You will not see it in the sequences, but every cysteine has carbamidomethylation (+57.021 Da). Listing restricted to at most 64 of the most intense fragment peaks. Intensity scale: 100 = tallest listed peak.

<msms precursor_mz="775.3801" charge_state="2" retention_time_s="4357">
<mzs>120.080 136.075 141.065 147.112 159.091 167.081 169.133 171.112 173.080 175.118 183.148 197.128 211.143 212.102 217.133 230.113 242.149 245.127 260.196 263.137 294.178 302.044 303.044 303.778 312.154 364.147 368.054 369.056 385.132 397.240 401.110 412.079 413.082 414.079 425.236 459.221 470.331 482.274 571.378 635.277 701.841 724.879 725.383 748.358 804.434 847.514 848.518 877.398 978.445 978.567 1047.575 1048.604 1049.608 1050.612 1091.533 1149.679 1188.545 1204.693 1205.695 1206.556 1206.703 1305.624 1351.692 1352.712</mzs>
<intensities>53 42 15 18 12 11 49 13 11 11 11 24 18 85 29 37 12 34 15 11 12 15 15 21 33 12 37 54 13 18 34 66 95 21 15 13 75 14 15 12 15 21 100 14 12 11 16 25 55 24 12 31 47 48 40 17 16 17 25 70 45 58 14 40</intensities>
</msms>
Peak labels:
mz,ion
120.080,imm(F)
175.118,y1+
217.133,a2+
245.127,b2+
312.154,internal PVD
425.236,internal PVDL
459.221,b4+
635.277,y5+
701.841,y12++
748.358,y6+
877.398,y7+
978.445,y8+
1091.533,y9+
1188.545,y10-H2O+
1206.556,y10+
1305.624,y11+
Assignment: FPVDLTELMAEER
Match confidence: secure, 99%
Molecular formula: C68H108N16O23S
Bonds covered: 9 of 12
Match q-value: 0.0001
Precursor neutral mass: 1548.746 Da
Order taken from the database: M9-E12

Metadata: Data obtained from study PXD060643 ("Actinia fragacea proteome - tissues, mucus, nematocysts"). The origin of the sample is Actinia fragacea. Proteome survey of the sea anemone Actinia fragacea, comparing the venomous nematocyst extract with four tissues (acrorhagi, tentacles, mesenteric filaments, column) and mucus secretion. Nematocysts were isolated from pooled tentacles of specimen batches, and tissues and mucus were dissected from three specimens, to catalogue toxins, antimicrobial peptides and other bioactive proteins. Recorded for this sample: extract: SDT buffer protein extract, trypsin digest. Peptides were generated by digestion with trypsin. Run on Q Exactive HF, fragmented with HCD.